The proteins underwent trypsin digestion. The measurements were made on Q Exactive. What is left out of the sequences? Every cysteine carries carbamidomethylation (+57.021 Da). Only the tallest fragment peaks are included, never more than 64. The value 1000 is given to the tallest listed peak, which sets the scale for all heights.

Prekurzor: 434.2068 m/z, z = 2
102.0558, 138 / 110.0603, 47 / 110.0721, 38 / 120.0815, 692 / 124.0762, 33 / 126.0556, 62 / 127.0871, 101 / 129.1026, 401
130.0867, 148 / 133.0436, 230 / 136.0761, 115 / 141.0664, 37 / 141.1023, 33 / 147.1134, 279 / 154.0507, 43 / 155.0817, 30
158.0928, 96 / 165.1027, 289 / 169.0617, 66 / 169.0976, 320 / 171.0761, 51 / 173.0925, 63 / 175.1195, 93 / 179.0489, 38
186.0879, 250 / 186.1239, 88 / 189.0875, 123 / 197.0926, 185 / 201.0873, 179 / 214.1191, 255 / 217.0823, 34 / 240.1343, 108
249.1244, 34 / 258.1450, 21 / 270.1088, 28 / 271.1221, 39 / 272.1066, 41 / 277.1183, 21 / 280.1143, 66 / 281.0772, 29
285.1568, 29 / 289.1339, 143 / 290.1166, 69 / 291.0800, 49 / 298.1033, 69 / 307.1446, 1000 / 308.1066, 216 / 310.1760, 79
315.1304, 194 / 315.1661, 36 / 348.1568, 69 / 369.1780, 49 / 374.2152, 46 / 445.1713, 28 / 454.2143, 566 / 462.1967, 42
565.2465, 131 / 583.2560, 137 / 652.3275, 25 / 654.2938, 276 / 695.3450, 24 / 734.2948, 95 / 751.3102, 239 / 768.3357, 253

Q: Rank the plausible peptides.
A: VNAEFCK (confidence 0.99)

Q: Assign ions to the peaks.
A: 102.0558 [imm(E)]; 120.0815 [imm(F)]; 129.1026 [y1-H2O]; 130.0867 [y1-NH3]; 133.0436 [imm(C(cam))]; 147.1134 [y1]; 158.0928 [internal-NA-CO]; 173.0925 [internal-AE-CO]; 186.0879 [internal-NA]; 186.1239 [a2]; 197.0926 [b2-NH3]; 201.0873 [internal-AE]; 214.1191 [b2]; 249.1244 [internal-EF-CO]; 277.1183 [internal-EF]; 280.1143 [internal-FC-CO]; 285.1568 [b3]; 289.1339 [y2-H2O]; 290.1166 [y2-NH3]; 307.1446 [y2]; 308.1066 [internal-FC]; 315.1304 [internal-NAE]; 348.1568 [internal-AEF]; 454.2143 [y3]; 462.1967 [internal-NAEF]; 565.2465 [y4-H2O]; 583.2560 [y4]; 654.2938 [y5]; 751.3102 [y6-NH3]; 768.3357 [y6]

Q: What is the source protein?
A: Sugar ABC transporter substrate-binding protein (FUT82_05780, A0AAE6M7A2, Treponema phagedenis), residues 337 to 343.

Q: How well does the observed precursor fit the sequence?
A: By calculation the m/z is 434.2051, which means an error of +3.9 ppm.